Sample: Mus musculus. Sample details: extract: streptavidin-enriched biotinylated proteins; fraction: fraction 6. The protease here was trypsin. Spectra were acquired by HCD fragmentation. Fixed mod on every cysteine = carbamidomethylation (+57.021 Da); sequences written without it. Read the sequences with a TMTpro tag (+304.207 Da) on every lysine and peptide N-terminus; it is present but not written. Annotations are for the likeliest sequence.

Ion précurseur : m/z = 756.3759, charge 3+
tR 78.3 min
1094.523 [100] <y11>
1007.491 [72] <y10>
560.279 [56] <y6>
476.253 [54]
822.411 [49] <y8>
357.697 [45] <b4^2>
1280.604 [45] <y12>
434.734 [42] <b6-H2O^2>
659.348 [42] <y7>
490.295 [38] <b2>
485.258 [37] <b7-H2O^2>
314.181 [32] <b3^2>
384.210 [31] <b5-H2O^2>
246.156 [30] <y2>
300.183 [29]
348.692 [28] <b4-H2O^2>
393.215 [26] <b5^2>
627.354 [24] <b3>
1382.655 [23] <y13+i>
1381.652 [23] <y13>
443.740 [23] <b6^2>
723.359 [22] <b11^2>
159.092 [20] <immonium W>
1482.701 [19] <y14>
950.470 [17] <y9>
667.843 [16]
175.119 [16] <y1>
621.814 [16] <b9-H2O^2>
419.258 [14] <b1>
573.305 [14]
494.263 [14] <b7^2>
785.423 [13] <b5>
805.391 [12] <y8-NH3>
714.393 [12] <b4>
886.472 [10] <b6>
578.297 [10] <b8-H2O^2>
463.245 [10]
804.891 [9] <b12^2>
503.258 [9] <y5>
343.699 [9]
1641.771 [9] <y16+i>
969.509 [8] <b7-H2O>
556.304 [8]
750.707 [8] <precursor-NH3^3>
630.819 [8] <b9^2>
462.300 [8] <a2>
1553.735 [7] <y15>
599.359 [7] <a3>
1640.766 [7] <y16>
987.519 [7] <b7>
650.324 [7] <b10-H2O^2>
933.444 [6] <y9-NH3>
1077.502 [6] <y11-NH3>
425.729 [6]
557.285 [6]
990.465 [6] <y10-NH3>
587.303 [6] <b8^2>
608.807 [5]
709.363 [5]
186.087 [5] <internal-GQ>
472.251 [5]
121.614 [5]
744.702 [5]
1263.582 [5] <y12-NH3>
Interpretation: NAHSATTWSGQYVGGAEAR (0.99)
Chemical formula: C91[13C]7H148N28[15N]2O32; Error: +0.3 ppm; Protein match: Streptavidin (P22629); Taxon: Streptomyces avidinii; Order not shown by the fragments: G15-E17